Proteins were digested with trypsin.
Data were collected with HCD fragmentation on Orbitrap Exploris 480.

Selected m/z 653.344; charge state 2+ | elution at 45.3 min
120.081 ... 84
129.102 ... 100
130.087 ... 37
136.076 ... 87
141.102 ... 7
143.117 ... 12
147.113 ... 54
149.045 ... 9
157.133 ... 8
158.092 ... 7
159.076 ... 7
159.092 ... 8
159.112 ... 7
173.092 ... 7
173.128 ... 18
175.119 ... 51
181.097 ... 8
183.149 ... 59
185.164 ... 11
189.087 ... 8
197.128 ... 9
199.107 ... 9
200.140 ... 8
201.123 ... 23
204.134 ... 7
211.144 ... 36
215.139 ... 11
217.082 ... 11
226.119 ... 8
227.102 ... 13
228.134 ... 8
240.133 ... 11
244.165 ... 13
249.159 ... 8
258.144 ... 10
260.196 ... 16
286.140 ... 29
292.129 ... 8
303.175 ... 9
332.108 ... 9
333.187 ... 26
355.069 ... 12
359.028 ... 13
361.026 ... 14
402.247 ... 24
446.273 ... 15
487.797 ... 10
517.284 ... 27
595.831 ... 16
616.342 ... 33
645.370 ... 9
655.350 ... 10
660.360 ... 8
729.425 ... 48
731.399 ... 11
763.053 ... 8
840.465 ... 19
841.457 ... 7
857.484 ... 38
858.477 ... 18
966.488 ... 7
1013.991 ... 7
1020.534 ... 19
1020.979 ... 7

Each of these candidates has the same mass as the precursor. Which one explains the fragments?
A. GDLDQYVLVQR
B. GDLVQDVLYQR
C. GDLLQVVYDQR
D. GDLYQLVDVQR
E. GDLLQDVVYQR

GDLYQLVDVQR, labeled D. How many b and y ions match? 5 for A, 4 for B, 4 for C, 7 for D and 4 for E.

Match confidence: high
Assigned peaks: 175.119 y1 +R, 303.175 y2 +Q, 402.247 y3 +V, 616.342 y5 +VD, 729.425 y6 +L, 857.484 y7 +Q, 286.140 b3 +GDL, 158.092 y1-NH3, 840.465 y7-NH3, 258.144 a3, 136.076 Y immonium